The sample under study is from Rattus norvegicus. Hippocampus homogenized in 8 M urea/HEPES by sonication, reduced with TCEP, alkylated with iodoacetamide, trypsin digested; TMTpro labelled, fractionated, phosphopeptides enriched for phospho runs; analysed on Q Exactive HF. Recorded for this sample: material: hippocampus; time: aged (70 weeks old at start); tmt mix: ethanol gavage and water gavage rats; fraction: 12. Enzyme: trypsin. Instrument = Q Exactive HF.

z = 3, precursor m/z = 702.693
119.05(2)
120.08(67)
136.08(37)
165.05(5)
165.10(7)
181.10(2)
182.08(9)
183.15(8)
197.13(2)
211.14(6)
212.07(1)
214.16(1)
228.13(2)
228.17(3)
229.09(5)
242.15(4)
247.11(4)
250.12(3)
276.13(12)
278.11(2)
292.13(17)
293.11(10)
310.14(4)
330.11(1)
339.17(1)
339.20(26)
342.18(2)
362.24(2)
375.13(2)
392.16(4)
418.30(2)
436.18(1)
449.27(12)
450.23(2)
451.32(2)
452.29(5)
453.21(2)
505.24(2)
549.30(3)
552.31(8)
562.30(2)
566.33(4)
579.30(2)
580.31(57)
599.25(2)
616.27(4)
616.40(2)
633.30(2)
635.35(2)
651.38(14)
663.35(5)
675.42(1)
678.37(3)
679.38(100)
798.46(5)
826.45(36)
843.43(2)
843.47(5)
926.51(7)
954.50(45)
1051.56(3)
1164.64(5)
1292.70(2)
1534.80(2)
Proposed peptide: (+304.21)-GSMVFQPLQINNYQY
Estimated probability: 99%
Mods: a TMTpro tag on the N-terminus; Molecular formula: C90[13C]7H145N21[15N]2O27S; Intensity explained: 88%; Bond coverage: 11 of 14; Protein match: Leucine-rich glioma-inactivated protein 1 (Lgi1, Q8K4Y5); Protein's organism: Rattus norvegicus; Residues the ladder does not order: I10-Y13
Marked peaks: y1 (182.08), y2 (310.14), b1 (362.24), b2 (449.27), b3 (580.31), b4 (679.38), b5 (826.45), b6 (954.50), b7 (1051.56), b8 (1164.64), b9 (1292.70), y2-H2O (292.13), y2-NH3 (293.11), b3-H2O (562.30), a3 (552.31), a4 (651.38), a5 (798.46), a6 (926.51), internal PL-CO (183.15), internal PL (211.14), internal LQ-CO (214.16), internal IN (228.13), internal NN (229.09), internal LQ (242.15), internal NY-CO (250.12), internal FQ (276.13), internal NY (278.11), internal QPL (339.20), internal INN (342.18), internal NNY (392.16), internal PLQI (452.29), internal INNY (505.24), internal PLQIN (566.33), imm F (120.08), imm Y (136.08)